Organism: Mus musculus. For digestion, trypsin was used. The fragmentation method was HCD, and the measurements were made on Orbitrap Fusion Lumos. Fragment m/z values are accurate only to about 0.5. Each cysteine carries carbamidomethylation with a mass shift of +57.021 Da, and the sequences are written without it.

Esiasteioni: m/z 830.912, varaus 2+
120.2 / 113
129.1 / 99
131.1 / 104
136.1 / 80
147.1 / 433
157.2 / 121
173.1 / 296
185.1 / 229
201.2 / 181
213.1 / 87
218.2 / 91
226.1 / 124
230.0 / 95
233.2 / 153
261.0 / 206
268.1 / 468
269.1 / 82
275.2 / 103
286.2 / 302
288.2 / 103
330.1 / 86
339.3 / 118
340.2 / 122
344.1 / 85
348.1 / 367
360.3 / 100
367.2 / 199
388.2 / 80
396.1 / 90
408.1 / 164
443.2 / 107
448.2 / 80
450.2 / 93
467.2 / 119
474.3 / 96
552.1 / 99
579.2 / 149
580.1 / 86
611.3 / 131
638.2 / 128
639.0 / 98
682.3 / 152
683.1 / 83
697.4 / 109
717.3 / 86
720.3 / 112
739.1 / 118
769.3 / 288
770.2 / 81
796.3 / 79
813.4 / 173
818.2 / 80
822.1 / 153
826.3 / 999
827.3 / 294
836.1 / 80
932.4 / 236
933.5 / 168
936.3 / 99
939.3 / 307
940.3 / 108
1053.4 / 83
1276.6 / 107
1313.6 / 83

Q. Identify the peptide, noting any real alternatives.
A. TVM(+15.99)LFNLGSAYCLR, 0.99

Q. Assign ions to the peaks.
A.
- 120.2: imm(F)
- 136.1: imm(Y)
- 157.2: y1-H2O+
- 173.1: a2+
- 201.2: b2+
- 288.2: y2+
- 330.1: b3-H2O+
- 348.1: b3+
- 443.2: b4-H2O+
- 448.2: y3+
- 611.3: y4+
- 682.3: y5+
- 683.1: y5+ iso1
- 769.3: y6+
- 770.2: y6+ iso1
- 818.2: b7-NH3+
- 822.1: p-H2O++
- 826.3: y7+
- 827.3: y7+ iso1
- 939.3: y8+
- 940.3: y8+ iso1
- 1053.4: y9+
- 1313.6: y11+